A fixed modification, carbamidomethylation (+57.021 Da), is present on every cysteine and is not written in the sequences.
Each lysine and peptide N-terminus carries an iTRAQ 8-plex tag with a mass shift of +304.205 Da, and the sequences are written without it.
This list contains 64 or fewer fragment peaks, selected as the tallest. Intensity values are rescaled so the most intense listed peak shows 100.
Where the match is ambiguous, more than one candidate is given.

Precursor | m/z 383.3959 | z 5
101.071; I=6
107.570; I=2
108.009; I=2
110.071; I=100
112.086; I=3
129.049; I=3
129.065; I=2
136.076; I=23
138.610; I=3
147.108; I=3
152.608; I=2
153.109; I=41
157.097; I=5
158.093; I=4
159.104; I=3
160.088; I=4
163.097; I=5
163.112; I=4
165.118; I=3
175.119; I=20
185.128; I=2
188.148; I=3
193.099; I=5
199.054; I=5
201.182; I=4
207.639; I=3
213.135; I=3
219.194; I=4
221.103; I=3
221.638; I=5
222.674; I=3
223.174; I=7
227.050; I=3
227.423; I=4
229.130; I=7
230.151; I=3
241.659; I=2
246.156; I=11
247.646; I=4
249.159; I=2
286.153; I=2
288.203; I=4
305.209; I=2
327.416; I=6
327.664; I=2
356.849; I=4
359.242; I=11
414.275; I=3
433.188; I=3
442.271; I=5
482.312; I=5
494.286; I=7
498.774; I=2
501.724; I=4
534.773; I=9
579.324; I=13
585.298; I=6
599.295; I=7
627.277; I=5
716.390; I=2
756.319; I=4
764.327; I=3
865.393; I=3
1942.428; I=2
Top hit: HEERPDEHGYIAR [high, 99%]
Modifications: only the fixed ones
Formula: C75[13C]7H125N26[15N]O26
Calculated mass: 1911.9494 Da
Precursor mass error: -3.3 ppm
Explained intensity: 53%
Backbone bonds with an ion: 8 of 12
Observed mass: 1911.943 Da
Order not fixed by the main ion series: E2-R4, P5-D6, G9-Y10
Assigned peaks:
H immonium	110.071
Y immonium	136.076
y1	175.119
y5	579.324
y3	359.242
y2	246.156
b6²⁺	534.773
b7²⁺	599.295
y2-NH3	229.130
b1²⁺	221.638
b1	442.271
b6³⁺	356.849
y1-NH3	158.093
a1	414.275
R-NH3 immonium	112.086
IA internal	185.128
b4³⁺	286.153
y6	716.390

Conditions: organism=Capra hircus. Sample details: strain: Anhui white goat; material: ovary; itraq mix: prepubertal and pubertal ovaries. The protease used was trypsin. The spectra were recorded on Q Exactive HF.